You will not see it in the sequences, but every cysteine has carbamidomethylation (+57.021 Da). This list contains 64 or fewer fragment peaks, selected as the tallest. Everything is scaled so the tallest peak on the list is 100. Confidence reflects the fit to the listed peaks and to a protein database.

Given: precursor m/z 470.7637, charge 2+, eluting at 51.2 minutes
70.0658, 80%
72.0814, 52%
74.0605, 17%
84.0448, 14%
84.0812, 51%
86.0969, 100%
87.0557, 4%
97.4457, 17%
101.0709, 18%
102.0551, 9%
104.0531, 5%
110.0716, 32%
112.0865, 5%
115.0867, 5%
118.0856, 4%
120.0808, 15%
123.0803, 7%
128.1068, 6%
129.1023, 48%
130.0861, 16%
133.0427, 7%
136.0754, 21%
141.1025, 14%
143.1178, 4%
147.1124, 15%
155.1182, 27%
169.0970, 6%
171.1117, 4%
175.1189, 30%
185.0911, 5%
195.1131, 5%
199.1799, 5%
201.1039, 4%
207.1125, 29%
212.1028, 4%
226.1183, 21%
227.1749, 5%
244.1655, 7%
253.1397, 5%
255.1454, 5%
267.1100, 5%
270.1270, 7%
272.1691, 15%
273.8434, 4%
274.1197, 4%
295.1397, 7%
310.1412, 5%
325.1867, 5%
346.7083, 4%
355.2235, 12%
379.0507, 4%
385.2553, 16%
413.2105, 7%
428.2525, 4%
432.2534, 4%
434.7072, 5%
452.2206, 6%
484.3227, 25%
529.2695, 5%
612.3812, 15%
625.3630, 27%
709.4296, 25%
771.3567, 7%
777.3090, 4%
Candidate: GSSPQVLPR
Assignment confidence: secure
Could also be: none
Theoretical neutral mass: 939.5138 Da; Intensity explained: 44%
Ions assigned:
175.1189 y1+
272.1691 y2+
385.2553 y3+
484.3227 y4+
612.3812 y5+
709.4296 y6+
355.2235 y6++
255.1454 y2-NH3+
346.7083 y6-NH3++
325.1867 PQV internal
70.0658 imm P
72.0814 imm V
84.0448 imm Q-NH3
86.0969 imm L/I
101.0709 imm Q
112.0865 imm R-NH3

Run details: Species: Mus musculus. The digesting enzyme was trypsin. Precursors were fragmented using HCD; instrument: Q Exactive Plus.